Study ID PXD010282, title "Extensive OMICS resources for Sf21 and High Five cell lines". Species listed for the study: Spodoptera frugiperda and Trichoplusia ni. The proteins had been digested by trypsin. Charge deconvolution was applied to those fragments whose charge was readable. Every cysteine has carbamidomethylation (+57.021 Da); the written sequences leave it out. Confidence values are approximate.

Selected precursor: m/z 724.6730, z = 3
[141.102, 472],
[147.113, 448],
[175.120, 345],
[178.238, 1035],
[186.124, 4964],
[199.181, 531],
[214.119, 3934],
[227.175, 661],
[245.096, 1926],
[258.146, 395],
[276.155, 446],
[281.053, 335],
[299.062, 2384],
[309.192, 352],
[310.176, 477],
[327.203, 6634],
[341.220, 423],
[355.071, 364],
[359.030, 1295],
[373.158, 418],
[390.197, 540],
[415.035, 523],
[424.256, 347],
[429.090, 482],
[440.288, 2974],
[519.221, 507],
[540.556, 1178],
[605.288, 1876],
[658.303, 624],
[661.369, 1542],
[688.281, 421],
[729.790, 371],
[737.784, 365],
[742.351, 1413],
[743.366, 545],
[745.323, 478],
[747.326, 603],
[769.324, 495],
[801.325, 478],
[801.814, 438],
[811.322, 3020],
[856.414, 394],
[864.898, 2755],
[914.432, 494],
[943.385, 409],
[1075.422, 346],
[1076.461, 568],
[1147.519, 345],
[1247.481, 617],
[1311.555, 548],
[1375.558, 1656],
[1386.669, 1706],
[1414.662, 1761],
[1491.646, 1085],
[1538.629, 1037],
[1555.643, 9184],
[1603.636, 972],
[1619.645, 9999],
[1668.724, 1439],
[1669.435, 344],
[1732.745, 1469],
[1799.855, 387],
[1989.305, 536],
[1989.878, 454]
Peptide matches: {"NVLLLPM[Oxidation]GAGDDM[Oxidation]AHSQNEK": "firm"}
Formula: C89H146N26O33S2
Monoisotopic mass: 2170.9987 Da
Matched intensity: 64%
Backbone bonds with an ion: 11 of 19
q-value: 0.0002
Observed mass: 2170.997 Da
Order taken from the database: N1-V2, P6-M7, G8-A9, G10-A14, S16-Q17
Peak annotations:
  147.113 y1
  186.124 a2
  199.181 LL-CO internal
  214.119 b2
  227.175 LL internal
  245.096 PM[Oxidation] internal
  258.146 y2-H2O
  276.155 y2
  309.192 b3-H2O
  310.176 b3-NH3
  327.203 b3
  373.158 PM[Oxidation]GA internal
  390.197 y3
  440.288 b4
  605.288 y5
  688.281 y13++
  742.351 y6
  801.325 y15-H2O++
  801.814 y15-NH3++
  943.385 y8-NH3
  1247.481 y11
  1311.555 y13-CH4SO
  1375.558 y13
  1555.643 y15-CH4SO
  1619.645 y15
  1668.724 y16-CH4SO
  1732.745 y16